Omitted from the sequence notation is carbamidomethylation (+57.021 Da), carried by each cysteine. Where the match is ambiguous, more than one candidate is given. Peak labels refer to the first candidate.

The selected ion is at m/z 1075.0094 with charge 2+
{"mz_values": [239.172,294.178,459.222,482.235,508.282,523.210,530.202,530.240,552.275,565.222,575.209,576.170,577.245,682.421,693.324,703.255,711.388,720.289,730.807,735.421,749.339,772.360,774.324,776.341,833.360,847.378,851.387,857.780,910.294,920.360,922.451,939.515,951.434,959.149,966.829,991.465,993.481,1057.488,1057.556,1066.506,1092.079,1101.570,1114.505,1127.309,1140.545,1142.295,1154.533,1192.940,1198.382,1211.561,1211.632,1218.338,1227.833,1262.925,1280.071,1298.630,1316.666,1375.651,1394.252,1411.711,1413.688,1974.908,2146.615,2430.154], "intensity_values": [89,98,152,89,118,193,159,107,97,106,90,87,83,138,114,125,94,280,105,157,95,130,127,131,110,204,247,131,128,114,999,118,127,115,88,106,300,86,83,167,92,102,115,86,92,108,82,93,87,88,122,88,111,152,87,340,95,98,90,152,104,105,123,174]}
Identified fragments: 294.178 = y2 | 508.282 = y4 | 922.451 = y7 | 993.481 = y8 | 1140.545 = y9 | 1298.630 = y11 | 1411.711 = y12 | 523.210 = b5 | 851.387 = b8 | 720.289 = b7-H2O | 991.465 = b10-H2O | 1066.506 = precursor-NH3^2 | 530.202 = internal-PMWD | 776.341 = internal-PMWDVF
Best candidate: SASNYSQLGTFAPMWDVFK [90%]
Mods: none; Formula: C99H141N23O29S; Calculated monoisotopic mass: 2147.9986 Da; Mass error: +2.6 ppm; Share of listed intensity explained: 38%; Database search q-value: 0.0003; Source protein: F-BAR domain only protein 2 (Fcho2, Q3UQN2); Organism: Mus musculus; Order not shown by the fragments: S1-Y5, S6-Q7, G9-T10, P13-W15, D16-V17, F18-K19

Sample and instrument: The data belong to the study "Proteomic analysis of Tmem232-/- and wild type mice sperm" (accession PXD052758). The sample analysed here came from Mus musculus. Conditions of this sample: material: sperm from caudal epididymis; time: 8 weeks old; multiplexed genotypes: Tmem232 knockout and wild type. Enzyme used for proteolysis: trypsin. The instrument was timsTOF Pro. Processing: isotope clusters collapsed and converted to charge 1; other peaks left as measured.